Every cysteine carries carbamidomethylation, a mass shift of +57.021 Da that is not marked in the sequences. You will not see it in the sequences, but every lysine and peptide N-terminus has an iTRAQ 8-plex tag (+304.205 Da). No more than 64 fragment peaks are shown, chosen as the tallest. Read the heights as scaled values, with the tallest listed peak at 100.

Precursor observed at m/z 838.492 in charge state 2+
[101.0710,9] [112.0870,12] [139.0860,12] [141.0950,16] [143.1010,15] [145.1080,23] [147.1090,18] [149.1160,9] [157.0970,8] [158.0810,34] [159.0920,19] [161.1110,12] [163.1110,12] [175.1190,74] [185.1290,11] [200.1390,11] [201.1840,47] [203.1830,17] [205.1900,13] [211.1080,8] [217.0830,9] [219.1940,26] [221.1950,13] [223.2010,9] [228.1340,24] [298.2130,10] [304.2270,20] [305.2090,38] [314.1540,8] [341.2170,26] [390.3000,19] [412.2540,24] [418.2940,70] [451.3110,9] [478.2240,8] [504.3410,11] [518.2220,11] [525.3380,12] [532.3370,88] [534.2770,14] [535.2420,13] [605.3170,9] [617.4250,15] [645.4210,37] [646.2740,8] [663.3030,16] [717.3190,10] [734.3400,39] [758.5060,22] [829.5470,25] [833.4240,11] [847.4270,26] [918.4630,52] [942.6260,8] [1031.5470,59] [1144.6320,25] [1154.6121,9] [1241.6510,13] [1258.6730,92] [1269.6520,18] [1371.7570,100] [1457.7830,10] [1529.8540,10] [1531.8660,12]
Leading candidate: INILAIAQGSSER [very strong]
Modified residues: only the fixed ones
Formula: C65[13C]7H126N21[15N]O23
Intensity explained: 62%
Bonds covered: 10 of 12
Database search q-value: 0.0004
Source protein: aspartate kinase (PTTT1_LOCUS14573, A0A8J9S651)
Location: 295-307
Species: Phaeodactylum tricornutum
Residues the ladder does not order: S10-E12
Peak assignments: 101.0710 is Imm-Q, 112.0870 is Imm-R-NH3, 175.1190 is y1, 185.1290 is internal LA, 200.1390 is internal NI-CO, 217.0830 is internal SE, 228.1340 is internal NI, 298.2130 is internal ILA, 305.2090 is intact tag, 341.2170 is internal NIL, 390.3000 is a1, 412.2540 is internal NILA, 418.2940 is b1, 478.2240 is y4, 504.3410 is a2, 518.2220 is y5-NH3, 532.3370 is b2, 535.2420 is y5, 617.4250 is a3, 645.4210 is b3, 646.2740 is y6-NH3, 663.3030 is y6, 717.3190 is y7-NH3, 734.3400 is y7, 758.5060 is b4, 829.5470 is b5, 847.4270 is y8, 918.4630 is y9, 942.6260 is b6, 1031.5470 is y10, 1144.6320 is y11, 1241.6510 is y12-NH3, 1258.6730 is y12

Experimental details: Sample from Phaeodactylum tricornutum. Conditions of this sample: material: cells. The digestion used trypsin. Instrument for these spectra: LTQ Orbitrap Velos.